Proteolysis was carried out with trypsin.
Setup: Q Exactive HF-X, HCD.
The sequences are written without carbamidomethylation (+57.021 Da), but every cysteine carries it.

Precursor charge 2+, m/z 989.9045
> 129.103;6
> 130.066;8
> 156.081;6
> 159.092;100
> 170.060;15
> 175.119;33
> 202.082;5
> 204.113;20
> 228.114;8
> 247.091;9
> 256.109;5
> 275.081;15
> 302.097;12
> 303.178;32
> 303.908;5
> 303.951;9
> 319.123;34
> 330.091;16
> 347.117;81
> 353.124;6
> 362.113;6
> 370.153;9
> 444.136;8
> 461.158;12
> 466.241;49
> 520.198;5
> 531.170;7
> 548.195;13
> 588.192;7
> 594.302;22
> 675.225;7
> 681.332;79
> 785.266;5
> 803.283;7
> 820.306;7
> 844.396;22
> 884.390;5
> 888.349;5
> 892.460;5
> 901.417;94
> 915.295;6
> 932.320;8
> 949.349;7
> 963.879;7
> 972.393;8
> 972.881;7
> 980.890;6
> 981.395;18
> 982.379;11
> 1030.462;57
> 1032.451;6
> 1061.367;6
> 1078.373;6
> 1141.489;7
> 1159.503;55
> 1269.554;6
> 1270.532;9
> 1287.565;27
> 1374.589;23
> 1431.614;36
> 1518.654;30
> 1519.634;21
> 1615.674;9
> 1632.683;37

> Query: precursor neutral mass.
Subtract 1.00728 from the m/z and multiply the result by 2: 1977.794 Da.

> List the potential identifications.
- WCNSGSQEEGYSQYQR | confident

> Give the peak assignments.
- 159.092: imm(W)
- 175.119: y1
- 202.082: int NS
- 275.081: int CN
- 303.178: y2
- 319.123: a2
- 347.117: b2
- 362.113: int CNS
- 444.136: b3-NH3
- 461.158: b3
- 466.241: y3
- 520.198: a4
- 531.170: b4-NH3
- 548.195: b4
- 588.192: b5-NH3
- 594.302: y4
- 675.225: b6-NH3
- 681.332: y5
- 803.283: b7-NH3
- 820.306: b7
- 844.396: y6
- 884.390: y7-NH3
- 888.349: y15-NH3^2+
- 901.417: y7
- 932.320: b8-NH3
- 949.349: b8
- 980.890: parent-H2O^2+
- 981.395: parent-NH3^2+
- 1030.462: y8
- 1061.367: b9-NH3
- 1141.489: y9-H2O
- 1159.503: y9
- 1269.554: y10-H2O
- 1270.532: y10-NH3
- 1287.565: y10
- 1374.589: y11
- 1431.614: y12
- 1518.654: y13
- 1615.674: y14-NH3
- 1632.683: y14

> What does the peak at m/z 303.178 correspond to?
m/z 303.178 represents y2, namely the last 2 residues (QR), charge 1+.

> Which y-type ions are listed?
y1, y2, y3, y4, y5, y6, y7, y8, y9, y10, y11, y12, y13 and y14.

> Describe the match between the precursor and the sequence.
With a calculated m/z of 989.9029, the error comes to +1.7 ppm.

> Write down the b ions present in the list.
b2, b3, b4, b7 and b8.